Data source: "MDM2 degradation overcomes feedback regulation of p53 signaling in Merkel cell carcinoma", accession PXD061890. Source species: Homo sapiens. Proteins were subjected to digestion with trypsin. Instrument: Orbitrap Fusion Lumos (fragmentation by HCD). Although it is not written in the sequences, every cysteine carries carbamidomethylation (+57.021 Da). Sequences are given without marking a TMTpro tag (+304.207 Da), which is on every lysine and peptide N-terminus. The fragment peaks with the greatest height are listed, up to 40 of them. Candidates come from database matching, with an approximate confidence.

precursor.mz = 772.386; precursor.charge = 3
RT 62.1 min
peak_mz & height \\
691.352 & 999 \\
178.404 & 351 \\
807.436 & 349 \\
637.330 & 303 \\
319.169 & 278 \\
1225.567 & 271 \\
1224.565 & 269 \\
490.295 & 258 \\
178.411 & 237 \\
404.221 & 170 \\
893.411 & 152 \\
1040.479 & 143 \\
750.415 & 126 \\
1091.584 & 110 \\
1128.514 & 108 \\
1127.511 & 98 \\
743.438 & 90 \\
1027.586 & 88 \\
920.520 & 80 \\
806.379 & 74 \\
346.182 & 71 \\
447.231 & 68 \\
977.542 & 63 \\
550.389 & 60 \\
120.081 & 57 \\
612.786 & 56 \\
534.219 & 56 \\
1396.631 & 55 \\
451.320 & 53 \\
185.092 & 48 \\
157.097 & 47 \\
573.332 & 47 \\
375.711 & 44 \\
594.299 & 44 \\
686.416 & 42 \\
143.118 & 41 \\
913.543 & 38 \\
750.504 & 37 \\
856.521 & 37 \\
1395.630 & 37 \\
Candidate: GQM[+15.9949]LGLGNPSFSDPFTGGGR
Confidence: 99%
PTMs: oxidation on M3
Matched intensity: 77%
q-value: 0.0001
Protein: Phospholipase A-2-activating protein (PLAA, Q9Y263)
Protein positions: 457-476
Order not shown by the fragments: G1-Q2, G17-R20
What each peak is: 691.352 [y7], 807.436 [b5], 637.330 [b3], 1225.567 [y12 13C], 1224.565 [y12], 490.295 [b2], 893.411 [y9], 1040.479 [y10], 750.415 [b4], 1091.584 [b8], 1128.514 [y11 13C], 1127.511 [y11], 743.438 [b5-CH4SO], 1027.586 [b8-CH4SO], 920.520 [b6], 806.379 [y8], 346.182 [y4], 447.231 [y5], 977.542 [b7], 120.081 [imm(F)], 612.786 [y12^2+], 534.219 [int. PSFSD], 1396.631 [y14 13C], 185.092 [int. PS], 157.097 [int. PS-CO], 573.332 [b3-CH4SO], 594.299 [y6], 686.416 [b4-CH4SO], 913.543 [b7-CH4SO], 856.521 [b6-CH4SO], 1395.630 [y14]